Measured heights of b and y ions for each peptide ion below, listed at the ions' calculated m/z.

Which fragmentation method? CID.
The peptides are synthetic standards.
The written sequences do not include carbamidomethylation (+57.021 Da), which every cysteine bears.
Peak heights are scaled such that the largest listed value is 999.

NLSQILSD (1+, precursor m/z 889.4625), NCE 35
443.225  90 = b4+
447.245  10 = y4+
556.309  589 = b5+
575.304  60 = y5+
662.336  130 = y6+
669.393  999 = b6+
756.425  739 = b7+
775.420  30 = y7+

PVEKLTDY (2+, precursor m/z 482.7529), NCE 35
182.081  120 = y1+
197.128  210 = b2+
297.108  130 = y2+
326.171  60 = b3+
334.703  20 = b6++
392.216  490 = b7++
398.156  30 = y3+
454.266  60 = b4+
511.240  30 = y4+
567.350  60 = b5+
639.335  100 = y5+
668.398  140 = b6+
768.377  999 = y6+
783.425  200 = b7+
867.446  200 = y7+

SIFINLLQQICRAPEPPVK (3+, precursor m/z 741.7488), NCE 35
333.695  30 = y6++
343.234  20 = y3+
348.192  100 = b3+
440.287  150 = y4+
447.264  150 = y8++
461.276  50 = b4+
527.279  230 = y9++
569.329  30 = y5+
575.319  40 = b5+
583.821  160 = y10++
647.850  180 = y11++
666.382  619 = y6+
688.403  80 = b6+
711.880  140 = y12++
768.422  380 = y13++
779.432  280 = b13++
801.487  30 = b7+
824.964  170 = y14++
827.958  20 = b14++
881.985  480 = y15++
892.480  70 = b15++
893.520  40 = y8+
929.545  40 = b8+
938.527  240 = y16++
941.006  30 = b16++
989.533  20 = b17++
1012.062  999 = y17++
1039.067  130 = b18++
1057.604  50 = b9+
1170.688  70 = b10+
1330.719  30 = b11+
1557.857  10 = b13+

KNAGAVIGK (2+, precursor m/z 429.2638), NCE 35
147.113  70 = y1+
186.106  60 = b4++
204.134  120 = y2+
208.647  40 = y4++
243.145  40 = b2+
244.166  30 = y5++
271.158  10 = b6++
308.195  10 = y7++
314.182  30 = b3+
317.218  110 = y3+
356.211  40 = b8++
365.216  40 = y8++
371.204  40 = b4+
416.287  70 = y4+
442.241  30 = b5+
487.324  30 = y5+
541.309  110 = b6+
544.345  170 = y6+
615.382  290 = y7+
654.393  160 = b7+
711.415  100 = b8+
729.425  999 = y8+

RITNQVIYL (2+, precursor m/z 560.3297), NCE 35
295.165  579 = y2+
356.709  30 = b6++
408.249  70 = y3+
413.251  190 = b7++
485.283  30 = b4+
494.782  849 = b8++
507.318  10 = y4+
613.342  30 = b5+
712.410  160 = b6+
825.494  999 = b7+
988.557  60 = b8+

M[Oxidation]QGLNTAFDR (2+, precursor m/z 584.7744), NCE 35
175.119  30 = y1+
276.101  230 = b2+
290.146  110 = y2+
333.123  150 = b3+
418.717  130 = y7++
437.214  290 = y3+
446.207  160 = b4+
447.227  30 = y8++
508.251  230 = y4+
511.257  20 = y9++
560.250  140 = b5+
609.299  280 = y5+
661.297  60 = b6+
723.342  599 = y6+
732.334  60 = b7+
836.426  220 = y7+
879.403  30 = b8+
893.448  999 = y8+
994.430  60 = b9+
1021.506  40 = y9+

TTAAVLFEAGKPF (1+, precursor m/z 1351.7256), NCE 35
444.245  145 = b5+
448.255  64 = y4+
519.293  210 = y5+
557.329  242 = b6+
648.335  145 = y6+
704.398  403 = b7+
795.404  258 = y7+
833.440  758 = b8+
904.477  886 = b9+
908.488  274 = y8+
961.499  822 = b10+
1007.556  64 = y9+
1078.593  64 = y10+
1089.594  999 = b11+
1149.630  97 = y11+
1186.647  709 = b12+
1250.678  16 = y12+

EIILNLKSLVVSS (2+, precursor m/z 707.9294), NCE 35
243.134  54 = b2+
292.150  125 = y3+
356.218  107 = b3+
391.219  89 = y4+
412.766  18 = b7++
469.302  89 = b4+
504.303  54 = y5+
562.358  178 = b10++
583.345  125 = b5+
586.866  107 = y11++
591.335  107 = y6+
611.892  999 = b11++
655.408  518 = b12++
696.429  107 = b6+
719.430  178 = y7+
824.524  89 = b7+
832.514  125 = y8+
911.556  54 = b8+
946.557  232 = y9+
1024.640  285 = b9+
1059.641  161 = y10+
1123.708  820 = b10+
1172.725  89 = y11+
1222.777  571 = b11+

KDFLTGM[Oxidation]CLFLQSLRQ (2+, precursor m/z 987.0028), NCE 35
303.178  36 = y2+
391.198  36 = b3+
485.212  71 = b8++
502.798  36 = y8++
503.294  214 = y4+
504.282  107 = b4+
605.329  107 = b5+
631.352  214 = y5+
656.331  36 = y10++
662.351  71 = b6+
684.842  36 = y11++
735.860  71 = b12++
744.436  321 = y6+
779.376  36 = b13++
791.908  71 = y13++
809.386  71 = b7+
835.918  71 = b14++
865.442  107 = y14++
891.505  428 = y7+
913.968  999 = b15++
922.955  250 = y15++
969.417  678 = b8+
1004.589  107 = y8+
1082.501  71 = b9+
1164.619  214 = y9+
1229.569  143 = b10+
1311.655  71 = y10+
1342.653  107 = b11+
1368.676  250 = y11+
1469.724  285 = y12+
1470.712  285 = b12+
1582.808  71 = y13+
1670.828  36 = b14+
1729.876  36 = y14+
1826.929  36 = b15+

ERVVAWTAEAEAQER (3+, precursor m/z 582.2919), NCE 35
175.119  100 = y1+
216.614  12 = y3++
242.648  25 = b4++
252.132  12 = y4++
278.166  25 = b5++
286.151  50 = b2+
304.162  250 = y2+
316.654  25 = y5++
352.172  125 = y6++
371.206  50 = b6++
385.219  62 = b3+
416.693  100 = y7++
421.730  162 = b7++
432.220  599 = y3+
452.212  162 = y8++
457.248  262 = b8++
484.288  100 = b4+
502.736  737 = y9++
503.257  999 = y4+
521.769  549 = b9++
555.325  212 = b5+
557.288  524 = b10++
595.775  50 = y10++
621.809  799 = b11++
631.294  37 = y11++
632.300  762 = y5+
657.328  662 = b12++
680.828  37 = y12++
703.337  562 = y6+
721.357  562 = b13++
730.362  37 = y13++
741.404  200 = b6+
785.878  400 = b14++
808.413  100 = y14++
832.380  375 = y7+
842.452  200 = b7+
903.417  125 = y8+
913.489  137 = b8+
1004.464  62 = y9+
1042.532  75 = b9+
1113.569  37 = b10+

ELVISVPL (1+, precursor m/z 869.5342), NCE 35
342.202  20 = b3+
455.286  31 = b4+
528.339  112 = y5+
542.318  41 = b5+
641.387  999 = b6+

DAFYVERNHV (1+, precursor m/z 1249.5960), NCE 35
497.203  10 = b4+
525.289  70 = y4+
596.271  10 = b5+
881.415  90 = b7+
916.464  20 = y7+
995.458  60 = b8+
1063.532  30 = y8+
1132.517  180 = b9+
1134.569  999 = y9+

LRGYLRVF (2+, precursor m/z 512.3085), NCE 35
166.086  127 = y1+
265.155  36 = y2+
270.192  164 = b2+
327.214  18 = b3+
380.235  999 = b6++
421.256  236 = y3+
429.769  345 = b7++
455.767  91 = y7++
490.277  381 = b4+
534.340  73 = y4+
603.361  164 = b5+
697.403  73 = y5+
754.425  708 = y6+
858.531  54 = b7+